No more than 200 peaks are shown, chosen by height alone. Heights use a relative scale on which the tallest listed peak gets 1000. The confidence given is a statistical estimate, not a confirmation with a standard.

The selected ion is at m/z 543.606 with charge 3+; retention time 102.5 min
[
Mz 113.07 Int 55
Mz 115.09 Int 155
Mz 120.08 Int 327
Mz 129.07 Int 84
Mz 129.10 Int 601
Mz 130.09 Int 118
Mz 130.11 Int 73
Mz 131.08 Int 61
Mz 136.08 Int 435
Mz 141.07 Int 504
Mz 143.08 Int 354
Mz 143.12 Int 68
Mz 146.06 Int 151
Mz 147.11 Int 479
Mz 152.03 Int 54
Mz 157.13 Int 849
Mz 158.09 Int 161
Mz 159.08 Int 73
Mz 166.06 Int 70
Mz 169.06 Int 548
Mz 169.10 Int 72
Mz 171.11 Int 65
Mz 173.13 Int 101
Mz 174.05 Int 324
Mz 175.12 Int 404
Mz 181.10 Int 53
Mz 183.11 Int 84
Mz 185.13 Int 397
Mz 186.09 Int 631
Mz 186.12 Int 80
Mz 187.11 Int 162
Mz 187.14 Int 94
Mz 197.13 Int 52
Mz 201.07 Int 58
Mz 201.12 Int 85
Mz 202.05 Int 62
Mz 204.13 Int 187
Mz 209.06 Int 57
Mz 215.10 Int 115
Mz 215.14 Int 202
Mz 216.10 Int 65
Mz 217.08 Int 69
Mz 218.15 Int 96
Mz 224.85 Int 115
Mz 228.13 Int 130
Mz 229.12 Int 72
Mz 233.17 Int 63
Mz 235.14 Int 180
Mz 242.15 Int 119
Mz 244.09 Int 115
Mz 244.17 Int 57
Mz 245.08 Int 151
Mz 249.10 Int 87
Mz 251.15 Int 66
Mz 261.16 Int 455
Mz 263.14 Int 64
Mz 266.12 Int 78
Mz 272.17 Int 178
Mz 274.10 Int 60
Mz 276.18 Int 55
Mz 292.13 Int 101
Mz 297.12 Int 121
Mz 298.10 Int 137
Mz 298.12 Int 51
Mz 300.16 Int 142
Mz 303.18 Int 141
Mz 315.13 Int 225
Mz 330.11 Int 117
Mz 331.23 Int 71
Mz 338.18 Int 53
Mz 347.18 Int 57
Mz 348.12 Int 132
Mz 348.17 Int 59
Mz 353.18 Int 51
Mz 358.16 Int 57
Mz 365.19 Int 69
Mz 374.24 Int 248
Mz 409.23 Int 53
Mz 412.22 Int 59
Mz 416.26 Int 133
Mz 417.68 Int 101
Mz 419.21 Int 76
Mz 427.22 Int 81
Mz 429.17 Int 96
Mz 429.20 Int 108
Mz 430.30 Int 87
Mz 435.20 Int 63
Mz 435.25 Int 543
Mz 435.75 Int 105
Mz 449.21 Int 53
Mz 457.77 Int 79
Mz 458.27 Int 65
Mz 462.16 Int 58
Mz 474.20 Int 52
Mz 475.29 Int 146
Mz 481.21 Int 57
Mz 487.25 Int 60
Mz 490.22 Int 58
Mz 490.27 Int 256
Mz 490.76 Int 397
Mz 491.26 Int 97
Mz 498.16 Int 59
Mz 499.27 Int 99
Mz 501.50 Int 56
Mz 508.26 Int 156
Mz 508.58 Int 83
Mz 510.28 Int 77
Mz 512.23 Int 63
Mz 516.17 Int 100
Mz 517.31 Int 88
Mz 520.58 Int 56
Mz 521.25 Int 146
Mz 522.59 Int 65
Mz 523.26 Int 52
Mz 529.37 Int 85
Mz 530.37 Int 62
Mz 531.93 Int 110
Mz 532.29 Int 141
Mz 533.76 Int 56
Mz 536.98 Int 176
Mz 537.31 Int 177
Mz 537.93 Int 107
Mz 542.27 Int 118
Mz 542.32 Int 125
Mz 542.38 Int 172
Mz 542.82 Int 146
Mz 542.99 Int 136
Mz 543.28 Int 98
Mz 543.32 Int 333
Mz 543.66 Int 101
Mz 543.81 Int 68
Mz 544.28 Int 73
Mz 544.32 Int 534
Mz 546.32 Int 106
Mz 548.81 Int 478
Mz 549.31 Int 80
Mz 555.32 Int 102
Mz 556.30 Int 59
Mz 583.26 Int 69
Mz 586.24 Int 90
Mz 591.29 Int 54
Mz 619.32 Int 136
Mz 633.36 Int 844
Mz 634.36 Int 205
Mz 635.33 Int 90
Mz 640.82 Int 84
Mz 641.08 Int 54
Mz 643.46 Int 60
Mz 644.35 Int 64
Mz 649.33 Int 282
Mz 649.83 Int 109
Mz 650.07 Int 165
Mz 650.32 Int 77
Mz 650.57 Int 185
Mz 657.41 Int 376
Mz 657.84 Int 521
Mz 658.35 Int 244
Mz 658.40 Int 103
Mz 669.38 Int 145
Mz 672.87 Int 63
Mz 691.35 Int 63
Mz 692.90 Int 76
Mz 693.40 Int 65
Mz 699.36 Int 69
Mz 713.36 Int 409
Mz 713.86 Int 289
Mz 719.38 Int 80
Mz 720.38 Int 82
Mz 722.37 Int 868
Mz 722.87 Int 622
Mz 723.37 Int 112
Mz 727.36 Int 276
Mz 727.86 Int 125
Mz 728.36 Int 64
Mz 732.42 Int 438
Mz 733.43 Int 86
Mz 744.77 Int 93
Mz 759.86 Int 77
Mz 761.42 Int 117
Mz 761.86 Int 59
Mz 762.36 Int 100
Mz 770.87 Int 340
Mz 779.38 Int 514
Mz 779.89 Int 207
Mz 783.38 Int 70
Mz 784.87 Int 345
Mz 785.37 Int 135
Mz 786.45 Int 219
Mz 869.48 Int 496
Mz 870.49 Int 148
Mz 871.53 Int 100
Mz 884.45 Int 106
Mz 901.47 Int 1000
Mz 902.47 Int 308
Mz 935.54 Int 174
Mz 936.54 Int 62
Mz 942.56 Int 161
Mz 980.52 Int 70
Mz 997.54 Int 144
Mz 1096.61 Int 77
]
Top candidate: ANEW[Dioxidation]VQHVSATLGGK
Confidence in the match: 0.90
Competing matches: none in contention
Calculated monoisotopic mass: 1627.7954 Da; Explained intensity: 47%; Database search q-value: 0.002; Neutral mass: 1627.796 Da; Stretches of unproven order: none
Assigned peaks: 129.10 -> y1-H2O | 130.09 -> y1-NH3 | 130.11 -> y1-H2O isotope | 131.08 -> y3++ | 141.07 -> int SA-H2O | 143.12 -> int LG-CO | 147.11 -> y1 | 158.09 -> a2 | 159.08 -> int SA | 169.06 -> b2-NH3 | 171.11 -> int LG | 186.09 -> b2 | 186.12 -> y2-H2O | 187.11 -> y2-NH3 | 187.14 -> int TL-CO | 197.13 -> int TL-H2O | 204.13 -> y2 | 215.14 -> int TL | 216.10 -> int NE-CO | 228.13 -> int VQ | 244.09 -> int NE | 261.16 -> y3 | 266.12 -> int QH | 297.12 -> b3-H2O | 298.10 -> b3-NH3 | 298.12 -> b3-H2O isotope | 315.13 -> b3 | 330.11 -> int EW[Dioxidation]-H2O | 348.12 -> int EW[Dioxidation] | 365.19 -> int VQH | 374.24 -> y4 | 435.25 -> y9++ | 435.75 -> y9++ isotope | 462.16 -> int NEW[Dioxidation] | 475.29 -> y5 | 490.22 -> b8-NH3++ | 490.27 -> y10-H2O++ | 490.76 -> y10-NH3++ | 491.26 -> y10-NH3++ isotope | 499.27 -> y10++ | 516.17 -> b4-NH3 | 537.93 -> prec-NH3+++ | 546.32 -> y6 | 548.81 -> y11++ | 549.31 -> y11++ isotope | 583.26 -> int W[Dioxidation]VQH | 633.36 -> y7 | 634.36 -> y7 isotope | 649.33 -> y12-NH3++ | 657.84 -> y12++ | 658.35 -> y12++ isotope | 713.36 -> y13-H2O++ | 713.86 -> y13-H2O++ isotope | 722.37 -> y13++ | 722.87 -> y13++ isotope | 723.37 -> y13++ 2nd isotope | 732.42 -> y8 | 733.43 -> y8 isotope | 770.87 -> y14-NH3++ | 779.38 -> y14++ | 779.89 -> y14++ isotope | 869.48 -> y9 | 870.49 -> y9 isotope | 980.52 -> y10-NH3 | 997.54 -> y10 | 1096.61 -> y11

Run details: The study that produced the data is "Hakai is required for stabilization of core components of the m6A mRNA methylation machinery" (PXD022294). Sample organism: Drosophila melanogaster. Conditions of this sample: strain: S2R+; material: cells; genotype: control knockdown (lacZ dsRNA). Proteins were digested with trypsin. Data were collected with HCD fragmentation on Q Exactive Plus.